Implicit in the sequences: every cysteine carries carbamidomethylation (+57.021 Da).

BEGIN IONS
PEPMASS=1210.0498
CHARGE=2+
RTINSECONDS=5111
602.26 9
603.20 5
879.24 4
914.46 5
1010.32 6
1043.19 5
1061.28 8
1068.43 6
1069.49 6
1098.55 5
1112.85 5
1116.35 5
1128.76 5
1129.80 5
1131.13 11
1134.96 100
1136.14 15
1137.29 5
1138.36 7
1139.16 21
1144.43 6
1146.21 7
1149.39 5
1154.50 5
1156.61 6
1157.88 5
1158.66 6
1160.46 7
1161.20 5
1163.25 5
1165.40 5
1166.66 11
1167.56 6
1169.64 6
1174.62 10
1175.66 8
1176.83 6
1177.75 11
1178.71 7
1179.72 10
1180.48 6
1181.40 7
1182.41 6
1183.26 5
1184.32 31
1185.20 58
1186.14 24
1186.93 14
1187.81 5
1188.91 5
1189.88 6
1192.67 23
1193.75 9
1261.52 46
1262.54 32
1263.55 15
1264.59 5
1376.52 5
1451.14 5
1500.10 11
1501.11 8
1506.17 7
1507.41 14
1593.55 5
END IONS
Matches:
- GFGFVTM(+15.99)ASETEMNDAIAALDGR - probable, 85%
- other - unlikely, 15%
Precursor mass error: +0.8 ppm | Share of listed intensity explained: 3% | Bonds covered: 3 of 22 | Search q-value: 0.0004 | Residues whose order the peaks leave open: G1-S9, E10-T11, E12-I17, A18-R23
Fragment ions:
- y6, 602.26
- b11, 1144.43
- b9, 914.46

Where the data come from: The digesting enzyme was trypsin. Precursors were fragmented using CID. Fragment masses are of low resolution, good to about 0.5 m/z.